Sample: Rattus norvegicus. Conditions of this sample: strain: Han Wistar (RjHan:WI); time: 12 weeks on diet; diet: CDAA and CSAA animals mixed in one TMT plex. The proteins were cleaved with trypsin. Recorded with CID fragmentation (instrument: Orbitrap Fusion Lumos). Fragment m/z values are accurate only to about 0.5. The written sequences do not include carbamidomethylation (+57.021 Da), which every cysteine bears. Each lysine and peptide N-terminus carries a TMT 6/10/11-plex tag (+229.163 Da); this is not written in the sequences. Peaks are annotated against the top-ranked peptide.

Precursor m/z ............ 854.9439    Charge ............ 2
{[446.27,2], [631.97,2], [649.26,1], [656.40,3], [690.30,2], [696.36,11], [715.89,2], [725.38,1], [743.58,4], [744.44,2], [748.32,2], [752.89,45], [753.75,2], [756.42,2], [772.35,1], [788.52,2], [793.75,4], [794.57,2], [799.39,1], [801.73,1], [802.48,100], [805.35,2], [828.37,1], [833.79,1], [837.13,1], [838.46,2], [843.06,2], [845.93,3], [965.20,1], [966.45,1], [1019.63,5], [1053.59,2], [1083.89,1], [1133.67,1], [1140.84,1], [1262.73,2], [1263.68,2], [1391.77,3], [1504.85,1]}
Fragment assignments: 656.40 = b4; 696.36 = b10^2+; 743.58 = b5; 744.44 = b5 M+1; 838.46 = b6-H2O; 845.93 = p-H2O^2+; 1019.63 = b7; 1133.67 = b8; 1262.73 = b9; 1391.77 = b10; 1504.85 = b11
Call: ESPLSLYNEELVS
Assignment confidence: highly likely
Could also be: none in contention
Mods: only the fixed ones; Precursor error: -2.2 ppm; Bond coverage: 7 of 12; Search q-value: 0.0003; Observed mass: 1707.873 Da; Order not fixed by the main ion series: E1-L4, L6-Y7, V12-S13